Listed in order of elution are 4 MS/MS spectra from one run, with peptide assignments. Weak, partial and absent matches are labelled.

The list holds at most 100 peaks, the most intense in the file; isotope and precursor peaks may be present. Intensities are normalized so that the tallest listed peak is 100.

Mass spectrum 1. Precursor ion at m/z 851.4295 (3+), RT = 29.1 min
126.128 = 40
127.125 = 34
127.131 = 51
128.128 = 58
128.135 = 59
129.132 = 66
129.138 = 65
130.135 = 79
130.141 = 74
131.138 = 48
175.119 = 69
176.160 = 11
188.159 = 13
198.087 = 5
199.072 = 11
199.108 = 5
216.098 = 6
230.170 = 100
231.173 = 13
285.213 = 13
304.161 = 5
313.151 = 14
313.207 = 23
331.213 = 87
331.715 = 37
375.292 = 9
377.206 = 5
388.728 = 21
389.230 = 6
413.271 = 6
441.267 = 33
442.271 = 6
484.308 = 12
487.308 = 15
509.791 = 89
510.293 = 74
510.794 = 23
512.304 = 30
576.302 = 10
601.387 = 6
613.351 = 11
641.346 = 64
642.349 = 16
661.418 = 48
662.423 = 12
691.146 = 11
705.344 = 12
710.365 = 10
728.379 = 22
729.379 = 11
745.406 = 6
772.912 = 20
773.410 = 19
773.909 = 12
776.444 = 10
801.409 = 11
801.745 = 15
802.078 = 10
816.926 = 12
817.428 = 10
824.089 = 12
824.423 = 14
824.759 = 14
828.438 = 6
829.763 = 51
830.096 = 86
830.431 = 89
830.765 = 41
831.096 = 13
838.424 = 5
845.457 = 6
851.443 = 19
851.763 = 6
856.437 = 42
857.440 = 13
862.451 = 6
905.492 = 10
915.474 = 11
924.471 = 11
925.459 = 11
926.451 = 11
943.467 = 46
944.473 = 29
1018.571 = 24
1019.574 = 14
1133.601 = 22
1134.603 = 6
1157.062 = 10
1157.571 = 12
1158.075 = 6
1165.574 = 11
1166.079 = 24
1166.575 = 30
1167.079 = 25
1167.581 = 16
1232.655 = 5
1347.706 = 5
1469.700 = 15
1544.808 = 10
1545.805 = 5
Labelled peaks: 175.119 y1, 304.161 y2, 661.418 y3, 331.213 y3^2, 776.444 y4, 388.728 y4^2, 905.492 y5, 1018.571 y6, 509.791 y6^2, 1133.601 y7, 1232.655 y8, 1544.808 y11, 772.912 y11^2, 377.206 b1, 576.302 b3, 705.344 b4, 441.267 b2-CH4SO, 512.304 b3-CH4SO, 641.346 b4-CH4SO, 728.379 b5-CH4SO, 856.437 b6-CH4SO, 943.467 b7-CH4SO, 1469.700 b12-CH4SO, 829.763 parent-CH4SO^3, 313.151 int QSP, 230.170 cleaved tag, 126.128 reporter ion, 127.125 reporter ion, 127.131 reporter ion, 128.128 reporter ion, 128.135 reporter ion, 129.132 reporter ion, 129.138 reporter ion, 130.135 reporter ion, 130.141 reporter ion, 131.138 reporter ion, 231.173 cleaved tag iso1, 331.715 y3^2 iso1, 389.230 y4^2 iso1, 442.271 b2-CH4SO iso1, 510.293 y6^2 iso1, 510.794 y6^2 iso2, 642.349 b4-CH4SO iso1, 662.423 y3 iso1, 729.379 b5-CH4SO iso1, 773.410 y11^2 iso1, 773.909 y11^2 iso2, 830.096 parent-CH4SO^3 iso1, 830.431 parent-CH4SO^3 iso2, 830.765 parent-CH4SO^3 iso3, 857.440 b6-CH4SO iso1, 944.473 b7-CH4SO iso1, 1019.574 y6 iso1, 1134.603 y7 iso1, 1545.805 y11 iso1
Best candidate: [+229.1629]-M[+15.9949]QAESQSPTNVDLEDK[+229.1629]ER isolated at M+1
Est. probability: 99%
Formula: C99[13C]8H177N27[15N]2O40S
From protein: 182 kDa tankyrase-1-binding protein (Tnks1bp1, P58871)
Residues: 1057-1074

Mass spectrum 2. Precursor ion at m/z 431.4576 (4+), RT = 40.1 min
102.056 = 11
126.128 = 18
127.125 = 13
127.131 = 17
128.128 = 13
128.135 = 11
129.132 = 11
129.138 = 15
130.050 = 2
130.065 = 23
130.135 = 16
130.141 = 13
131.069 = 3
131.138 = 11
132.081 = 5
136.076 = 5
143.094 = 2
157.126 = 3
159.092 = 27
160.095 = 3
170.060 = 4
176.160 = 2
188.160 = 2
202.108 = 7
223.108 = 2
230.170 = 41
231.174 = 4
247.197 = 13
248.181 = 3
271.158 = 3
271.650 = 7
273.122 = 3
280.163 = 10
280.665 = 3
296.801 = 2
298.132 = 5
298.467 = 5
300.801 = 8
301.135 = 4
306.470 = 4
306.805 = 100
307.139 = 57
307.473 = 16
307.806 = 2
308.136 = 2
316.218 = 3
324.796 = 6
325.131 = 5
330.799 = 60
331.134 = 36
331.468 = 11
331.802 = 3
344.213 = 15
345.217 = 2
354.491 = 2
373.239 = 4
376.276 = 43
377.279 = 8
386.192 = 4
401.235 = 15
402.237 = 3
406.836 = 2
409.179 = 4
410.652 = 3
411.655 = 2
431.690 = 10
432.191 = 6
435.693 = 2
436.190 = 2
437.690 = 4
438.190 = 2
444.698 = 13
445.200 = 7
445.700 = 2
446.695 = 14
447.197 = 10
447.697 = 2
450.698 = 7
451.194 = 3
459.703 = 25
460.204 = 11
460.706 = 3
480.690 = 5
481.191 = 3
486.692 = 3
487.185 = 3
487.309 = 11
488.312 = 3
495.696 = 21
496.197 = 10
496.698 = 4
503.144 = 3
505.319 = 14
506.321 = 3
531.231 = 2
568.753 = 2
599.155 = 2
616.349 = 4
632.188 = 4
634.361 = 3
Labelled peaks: 376.276 y1, 505.319 y2, 634.361 y3, 568.753 y7^2, 344.213 b1, 401.235 b2, 487.309 y2-H2O, 616.349 y3-H2O, 316.218 a1, 373.239 a2, 503.144 int SYD[+37.9469]V, 102.056 imm. E, 136.076 imm. Y, 159.092 imm. W, 230.170 cleaved tag, 126.128 reporter ion, 127.125 reporter ion, 127.131 reporter ion, 128.128 reporter ion, 128.135 reporter ion, 129.132 reporter ion, 129.138 reporter ion, 130.135 reporter ion, 130.141 reporter ion, 131.138 reporter ion, 160.095 imm. W iso1, 231.174 cleaved tag iso1, 345.217 b1 iso1, 377.279 y1 iso1, 402.237 b2 iso1, 488.312 y2-H2O iso1, 506.321 y2 iso1
Best candidate: [+229.1629]-NGWSYDVEEK[+229.1629] and a calcium ion in place of two protons (+37.947 Da), position not fixed by the fragments
Est. probability: 90%
From protein: NADH dehydrogenase [ubiquinone] iron-sulfur protein 4, mitochondrial (Ndufs4, Q9CXZ1)
Residues: 141-150

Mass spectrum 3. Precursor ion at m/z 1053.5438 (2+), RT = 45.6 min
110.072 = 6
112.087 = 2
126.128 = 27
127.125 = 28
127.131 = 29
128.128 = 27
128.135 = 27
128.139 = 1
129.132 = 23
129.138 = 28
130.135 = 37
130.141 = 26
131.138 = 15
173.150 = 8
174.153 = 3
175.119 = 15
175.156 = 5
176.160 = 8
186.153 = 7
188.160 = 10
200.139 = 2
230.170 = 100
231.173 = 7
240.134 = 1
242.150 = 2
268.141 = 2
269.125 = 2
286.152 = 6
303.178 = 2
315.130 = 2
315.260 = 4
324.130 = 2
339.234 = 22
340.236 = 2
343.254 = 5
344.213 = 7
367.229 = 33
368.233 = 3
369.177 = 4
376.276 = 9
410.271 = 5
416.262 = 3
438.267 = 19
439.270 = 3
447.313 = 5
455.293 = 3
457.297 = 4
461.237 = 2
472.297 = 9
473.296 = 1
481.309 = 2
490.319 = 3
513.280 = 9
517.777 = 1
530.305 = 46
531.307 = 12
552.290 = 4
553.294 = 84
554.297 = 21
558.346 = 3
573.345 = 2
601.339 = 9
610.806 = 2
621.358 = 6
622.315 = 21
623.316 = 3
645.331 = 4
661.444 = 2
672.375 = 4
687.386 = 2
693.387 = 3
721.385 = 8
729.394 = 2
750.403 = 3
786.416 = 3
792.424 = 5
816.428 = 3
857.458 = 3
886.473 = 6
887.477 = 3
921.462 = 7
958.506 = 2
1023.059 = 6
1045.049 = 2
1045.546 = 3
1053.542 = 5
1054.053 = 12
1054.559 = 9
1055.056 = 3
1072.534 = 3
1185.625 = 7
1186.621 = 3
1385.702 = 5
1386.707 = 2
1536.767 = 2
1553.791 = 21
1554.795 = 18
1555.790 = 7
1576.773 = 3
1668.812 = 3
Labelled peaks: 175.119 y1, 303.178 y2, 416.262 y3, 530.305 y4, 645.331 y5, 886.473 y7, 1072.534 y9, 1185.625 y10, 1385.702 y12, 1553.791 y14, 1668.812 y15, 367.229 b1, 438.267 b2, 553.294 b3, 622.315 b4, 721.385 b5, 792.424 b6, 921.462 b7, 517.777 b8^2, 610.806 b10^2, 1576.773 b13, 286.152 y2-NH3, 513.280 y4-NH3, 1536.767 y14-NH3, 339.234 a1, 410.271 a2, 693.387 a5, 1053.542 parent^2, 240.134 int S[-18.0106]VA, 242.150 int QI, 315.130 int GEQ, 369.177 int S[-18.0106]VAE, 110.072 imm. H, 112.087 imm. R-NH3, 230.170 cleaved tag, 126.128 reporter ion, 127.125 reporter ion, 127.131 reporter ion, 128.128 reporter ion, 128.135 reporter ion, 128.139 reporter ion, 129.132 reporter ion, 129.138 reporter ion, 130.135 reporter ion, 130.141 reporter ion, 131.138 reporter ion, 231.173 cleaved tag iso1, 340.236 a1 iso1, 368.233 b1 iso1, 439.270 b2 iso1, 531.307 y4 iso1, 554.297 b3 iso1, 623.316 b4 iso1, 887.477 y7 iso1, 1054.053 parent^2 iso1, 1054.559 parent^2 iso2, 1055.056 parent^2 iso3, 1186.621 y10 iso1, 1386.707 y12 iso1, 1554.795 y14 iso1, 1555.790 y14 iso2
Best candidate: [+229.1629]-HADS[-18.0106]VAELGEQIDNLQR
Est. probability: 90%
Formula: C86[13C]4H145N26[15N]O31
Mass error: +1.2 ppm

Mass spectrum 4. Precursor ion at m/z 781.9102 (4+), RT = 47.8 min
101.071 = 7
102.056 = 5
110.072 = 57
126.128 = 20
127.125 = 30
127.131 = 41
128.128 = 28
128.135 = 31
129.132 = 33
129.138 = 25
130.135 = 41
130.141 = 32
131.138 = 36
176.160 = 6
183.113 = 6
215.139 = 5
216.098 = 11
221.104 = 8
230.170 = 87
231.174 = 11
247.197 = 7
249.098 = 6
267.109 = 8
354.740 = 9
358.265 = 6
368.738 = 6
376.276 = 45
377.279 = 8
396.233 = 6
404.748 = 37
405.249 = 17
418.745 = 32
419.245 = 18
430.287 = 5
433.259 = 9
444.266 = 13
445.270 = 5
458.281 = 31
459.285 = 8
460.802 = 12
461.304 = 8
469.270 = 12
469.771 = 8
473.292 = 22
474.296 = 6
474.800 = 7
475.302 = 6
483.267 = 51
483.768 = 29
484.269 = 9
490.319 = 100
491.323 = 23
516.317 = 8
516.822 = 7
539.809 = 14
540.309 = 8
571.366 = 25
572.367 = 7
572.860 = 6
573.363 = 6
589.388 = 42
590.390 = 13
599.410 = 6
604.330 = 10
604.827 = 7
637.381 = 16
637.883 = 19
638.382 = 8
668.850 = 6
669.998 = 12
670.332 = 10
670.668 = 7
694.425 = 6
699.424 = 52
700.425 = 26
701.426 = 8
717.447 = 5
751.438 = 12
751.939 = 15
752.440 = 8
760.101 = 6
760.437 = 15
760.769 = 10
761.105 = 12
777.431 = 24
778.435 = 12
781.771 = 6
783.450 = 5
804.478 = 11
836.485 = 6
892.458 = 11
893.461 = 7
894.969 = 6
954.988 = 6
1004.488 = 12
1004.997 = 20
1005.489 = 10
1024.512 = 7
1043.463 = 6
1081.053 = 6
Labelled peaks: 376.276 y1, 490.319 y2, 589.388 y3, 717.447 y4, 804.478 y5, 894.969 y14^2, 458.281 b1, 571.366 b2, 699.424 b3, 836.485 b4, 418.745 b4^2, 483.267 b5^2, 539.809 b6^2, 604.330 b7^2, 668.850 b8^2, 1004.488 b14^2, 669.998 b14^3, 358.265 y1-H2O, 473.292 y2-NH3, 430.287 a1, 216.098 int SQ, 249.098 int HE-H2O, 267.109 int HE, 101.071 imm. Q, 102.056 imm. E, 110.072 imm. H, 230.170 cleaved tag, 126.128 reporter ion, 127.125 reporter ion, 127.131 reporter ion, 128.128 reporter ion, 128.135 reporter ion, 129.132 reporter ion, 129.138 reporter ion, 130.135 reporter ion, 130.141 reporter ion, 131.138 reporter ion, 231.174 cleaved tag iso1, 377.279 y1 iso1, 419.245 b4^2 iso1, 459.285 b1 iso1, 474.296 y2-NH3 iso1, 483.768 b5^2 iso1, 484.269 b5^2 iso2, 491.323 y2 iso1, 540.309 b6^2 iso1, 572.367 b2 iso1, 590.390 y3 iso1, 604.827 b7^2 iso1, 670.332 b14^3 iso1, 670.668 b14^3 iso2, 700.425 b3 iso1, 701.426 b3 iso2, 1004.997 b14^2 iso1
Best candidate: [+229.1629]-K[+100.0160]IQHELEEAEERADIAESQVNK[+229.1629]
Est. probability: 45%
Not ruled out: [+229.1629]-K[+100.0160]LQHELEEAEERADIAESQVNK[+229.1629] [45%]

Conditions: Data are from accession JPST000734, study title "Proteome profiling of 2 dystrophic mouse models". Sample species: Mus musculus. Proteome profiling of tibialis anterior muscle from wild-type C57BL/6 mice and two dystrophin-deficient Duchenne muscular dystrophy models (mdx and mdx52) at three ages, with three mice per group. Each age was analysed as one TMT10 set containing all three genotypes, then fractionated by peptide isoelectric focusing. The sample: strain: C57BL/6 background; material: tibialis anterior muscle; health: mixed: healthy and Duchenne muscular dystrophy models; time: 80 weeks of age; multiplexed genotypes: wild type, mdx, mdx52 (3 mice each); fraction: IEF fraction 32. Digestion enzyme: trypsin. Which instrument and fragmentation? Q Exactive and HCD.